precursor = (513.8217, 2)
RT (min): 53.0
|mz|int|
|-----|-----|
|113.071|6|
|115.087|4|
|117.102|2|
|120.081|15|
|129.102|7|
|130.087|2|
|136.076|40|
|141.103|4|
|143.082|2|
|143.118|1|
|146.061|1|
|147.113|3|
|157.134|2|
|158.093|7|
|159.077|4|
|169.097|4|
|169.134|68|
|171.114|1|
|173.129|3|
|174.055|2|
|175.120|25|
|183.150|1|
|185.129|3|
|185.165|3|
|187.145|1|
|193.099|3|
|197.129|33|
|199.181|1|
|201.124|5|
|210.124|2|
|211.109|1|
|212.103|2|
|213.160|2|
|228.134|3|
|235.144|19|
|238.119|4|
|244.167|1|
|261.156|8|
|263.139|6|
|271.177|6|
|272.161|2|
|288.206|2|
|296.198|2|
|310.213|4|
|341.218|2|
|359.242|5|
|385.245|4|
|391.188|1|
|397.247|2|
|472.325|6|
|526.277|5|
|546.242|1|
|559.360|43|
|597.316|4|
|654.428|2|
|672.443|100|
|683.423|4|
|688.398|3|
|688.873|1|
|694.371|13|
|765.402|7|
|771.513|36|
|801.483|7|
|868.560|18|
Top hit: GTPVLSLAIR
Probability: 99%
Lower-ranked matches: none
Modifications: none | Error: +5.4 ppm | Matched intensity: 67% | Cleavages seen: 8 of 9 | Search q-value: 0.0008 | Protein match: Ankyrin repeat-containing protein (HMPREF9195_01913, A0AA87NLM1) | Precursor neutral mass: 1025.629 Da | Residues whose order the peaks leave open: G1-T2
Annotated peaks: 157.134 [LA-CO internal], 158.093 [y1-NH3], 159.077 [b2], 169.134 [PV-CO internal], 173.129 [LS-CO internal], 175.120 [y1], 185.129 [LA internal], 185.165 [VL-CO internal], 197.129 [PV internal], 201.124 [LS internal], 213.160 [VL internal], 228.134 [a3], 238.119 [b3-H2O], 271.177 [y2-NH3], 272.161 [SLA internal], 288.206 [y2], 310.213 [PVL internal], 359.242 [y3], 385.245 [LSLA internal], 397.247 [PVLS internal], 472.325 [y4], 559.360 [y5], 654.428 [y6-H2O], 672.443 [y6], 771.513 [y7], 868.560 [y8]

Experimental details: Sample details: organism: Treponema sp. T19; material: cell pellet. Protease used: trypsin. Measured on Q Exactive.